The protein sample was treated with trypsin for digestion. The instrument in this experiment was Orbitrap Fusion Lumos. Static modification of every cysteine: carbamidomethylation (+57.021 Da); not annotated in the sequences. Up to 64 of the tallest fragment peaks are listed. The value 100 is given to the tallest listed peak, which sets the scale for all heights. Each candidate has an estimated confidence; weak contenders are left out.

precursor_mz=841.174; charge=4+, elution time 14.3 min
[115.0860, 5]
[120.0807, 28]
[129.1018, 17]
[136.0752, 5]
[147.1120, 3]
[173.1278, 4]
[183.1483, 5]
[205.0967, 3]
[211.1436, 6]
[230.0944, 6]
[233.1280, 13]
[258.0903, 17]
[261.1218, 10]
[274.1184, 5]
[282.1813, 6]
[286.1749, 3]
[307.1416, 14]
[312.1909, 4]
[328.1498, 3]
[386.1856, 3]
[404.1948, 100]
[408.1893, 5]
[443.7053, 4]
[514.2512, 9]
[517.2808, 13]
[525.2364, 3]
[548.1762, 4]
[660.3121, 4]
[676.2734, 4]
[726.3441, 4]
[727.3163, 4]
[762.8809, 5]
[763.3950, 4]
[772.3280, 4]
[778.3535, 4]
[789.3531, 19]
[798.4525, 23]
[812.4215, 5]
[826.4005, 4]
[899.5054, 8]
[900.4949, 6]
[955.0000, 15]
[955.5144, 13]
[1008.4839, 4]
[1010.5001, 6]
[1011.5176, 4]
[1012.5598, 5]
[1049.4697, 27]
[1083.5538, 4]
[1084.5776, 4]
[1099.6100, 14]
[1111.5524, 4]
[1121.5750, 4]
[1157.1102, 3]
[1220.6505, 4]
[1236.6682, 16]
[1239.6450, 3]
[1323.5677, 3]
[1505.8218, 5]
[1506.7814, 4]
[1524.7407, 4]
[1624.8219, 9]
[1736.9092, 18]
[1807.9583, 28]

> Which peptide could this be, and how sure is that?
LKGCSNEPYFGSLTALVCQHSITPLALPCK (0.99)

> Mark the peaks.
y3 (404.1948), y16 (1807.9583), imm(F) (120.0807), b9 (1049.4697), y7 (798.4525), b7 (789.3531), y15 (1736.9092), int(PC) (258.0903), y1-H2O (129.1018), y11 (1236.6682), y17(2+) (955.0000), y2 (307.1416), y10 (1099.6100), y4 (517.2808), int(PY-CO) (233.1280), int(PY) (261.1218), y8 (899.5054), int(PL) (211.1436), b3-NH3 (282.1813), int(PC-CO) (230.0944), int(PL-CO) (183.1483), imm(Y) (136.0752), y14(2+) (812.4215), int(PYF) (408.1893), y13(2+) (762.8809), b6 (660.3121), int(ITP) (312.1909), b8(2+) (443.7053), b7-NH3 (772.3280), y13 (1524.7407), y20(2+) (1083.5538), b12-NH3 (1323.5677), b9(2+) (525.2364), int(FG) (205.0967), int(LTA) (286.1749), y21(2+) (1157.1102), y3-H2O (386.1856), y1 (147.1120)

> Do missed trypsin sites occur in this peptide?
Number missed: 1, directly after K2.

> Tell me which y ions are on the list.
y1, y2, y3, y4, y7, y8, y10, y11, y13, y14, y15, y16, y17, y20 and y21.

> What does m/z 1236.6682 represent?
The signal at m/z 1236.6682 corresponds to y11, namely the last 11 residues (HSITPLALPCK), charge 1+.

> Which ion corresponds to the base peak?
That's y3 at m/z 404.1948, in other words the last 3 residues (PCK), charge 1+.